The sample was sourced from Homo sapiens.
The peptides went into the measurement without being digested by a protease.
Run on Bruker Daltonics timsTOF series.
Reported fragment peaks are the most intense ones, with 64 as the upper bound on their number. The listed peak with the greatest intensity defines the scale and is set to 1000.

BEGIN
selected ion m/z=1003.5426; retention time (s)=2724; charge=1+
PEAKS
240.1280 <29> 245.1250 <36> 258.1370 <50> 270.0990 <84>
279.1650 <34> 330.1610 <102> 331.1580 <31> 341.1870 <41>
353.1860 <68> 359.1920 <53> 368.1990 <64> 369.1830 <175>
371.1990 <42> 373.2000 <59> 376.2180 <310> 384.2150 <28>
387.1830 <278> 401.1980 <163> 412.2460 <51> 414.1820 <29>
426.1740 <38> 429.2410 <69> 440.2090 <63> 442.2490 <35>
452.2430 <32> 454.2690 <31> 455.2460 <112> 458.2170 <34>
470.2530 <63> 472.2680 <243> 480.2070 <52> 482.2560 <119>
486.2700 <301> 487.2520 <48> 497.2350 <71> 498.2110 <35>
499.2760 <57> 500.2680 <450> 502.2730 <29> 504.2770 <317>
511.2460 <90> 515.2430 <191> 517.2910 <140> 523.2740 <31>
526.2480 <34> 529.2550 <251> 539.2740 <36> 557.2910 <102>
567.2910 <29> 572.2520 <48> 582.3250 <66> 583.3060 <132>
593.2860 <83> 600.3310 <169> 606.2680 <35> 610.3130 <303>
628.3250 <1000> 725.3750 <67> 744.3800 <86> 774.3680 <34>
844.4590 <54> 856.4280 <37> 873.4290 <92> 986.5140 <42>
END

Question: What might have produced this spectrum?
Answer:
- VASEIQPFL - firm

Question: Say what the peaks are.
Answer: internal-PF (245.1250); b3 (258.1370); y2 (279.1650); internal-SEI (330.1610); a4 (359.1920); y3 (376.2180); b4 (387.1830); internal-ASEI (401.1980); internal-SEIQ (458.2170); a5 (472.2680); b5-H2O (482.2560); y4-H2O (486.2700); y4-NH3 (487.2520); b5 (500.2680); y4 (504.2770); y5-NH3 (600.3310); b6-H2O (610.3130); b6 (628.3250); b7 (725.3750); parent-NH3 (986.5140)

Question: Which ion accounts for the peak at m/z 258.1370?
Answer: Peak at m/z 258.1370, assigned b3: the first 3 residues (VAS), charge 1+.

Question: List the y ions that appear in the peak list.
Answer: y2, y3 and y4.